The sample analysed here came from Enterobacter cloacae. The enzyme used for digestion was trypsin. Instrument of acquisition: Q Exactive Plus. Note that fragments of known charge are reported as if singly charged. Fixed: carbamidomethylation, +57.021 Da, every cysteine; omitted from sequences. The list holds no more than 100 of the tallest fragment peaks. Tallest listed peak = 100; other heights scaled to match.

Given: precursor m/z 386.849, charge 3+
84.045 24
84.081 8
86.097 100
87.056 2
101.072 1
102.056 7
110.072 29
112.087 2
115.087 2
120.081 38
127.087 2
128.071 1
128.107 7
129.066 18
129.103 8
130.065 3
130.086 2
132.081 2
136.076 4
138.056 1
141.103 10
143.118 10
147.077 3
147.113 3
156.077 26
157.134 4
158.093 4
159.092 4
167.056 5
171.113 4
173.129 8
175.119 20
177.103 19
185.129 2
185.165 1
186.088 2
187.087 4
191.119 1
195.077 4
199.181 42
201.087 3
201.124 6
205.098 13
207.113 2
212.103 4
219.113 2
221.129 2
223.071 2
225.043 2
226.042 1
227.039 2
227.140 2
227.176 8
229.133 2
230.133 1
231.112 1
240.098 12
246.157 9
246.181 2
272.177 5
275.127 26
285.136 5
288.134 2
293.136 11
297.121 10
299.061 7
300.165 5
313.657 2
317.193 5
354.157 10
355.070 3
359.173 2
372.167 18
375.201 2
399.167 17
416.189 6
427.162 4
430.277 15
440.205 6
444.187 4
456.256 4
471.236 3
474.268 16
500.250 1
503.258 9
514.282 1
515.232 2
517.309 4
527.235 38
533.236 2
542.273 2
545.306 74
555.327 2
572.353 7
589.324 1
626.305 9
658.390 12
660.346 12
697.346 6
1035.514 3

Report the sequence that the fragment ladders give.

Precursor: m/z 386.849; charge: 3+; neutral mass: 1157.525 Da.

Reading from the C-terminal end, the y series starts at water plus a proton (19.018):
y1 156.077: +137.059 = H
y2 293.136: +137.059 = H
y3 440.205: +147.069 = F
y4 527.235: +87.030 = S
y5 626.305: +99.070 = V
y6 697.346: +71.041 = A
Intact peptide (MH+) less the final y ion: 461.19 = a gap of unknown composition

That gives {461.19}AVSFHH; these steps do not settle the rest.

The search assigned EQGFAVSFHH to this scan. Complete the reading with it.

Gap 461.19 -> EQGF (461.191)
Whole peptide: calculated 1157.525 Da, measured 1157.525.

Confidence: 99%
Peak identities: y1 at 156.077, y2 at 293.136, y3 at 440.205, y4 at 527.235, y5 at 626.305, y5^2 at 313.657, y6 at 697.346, b5 at 533.236, y2-H2O at 275.127, b2-H2O at 240.098, b3-H2O at 297.121, b4-H2O at 444.187, a1 at 102.056, int SFH-H2O at 354.157, int SFH at 372.167, int GFAV at 375.201, int VSFH at 471.236, immonium E-H2O at 84.045, immonium Q at 101.072, immonium H at 110.072, immonium F at 120.081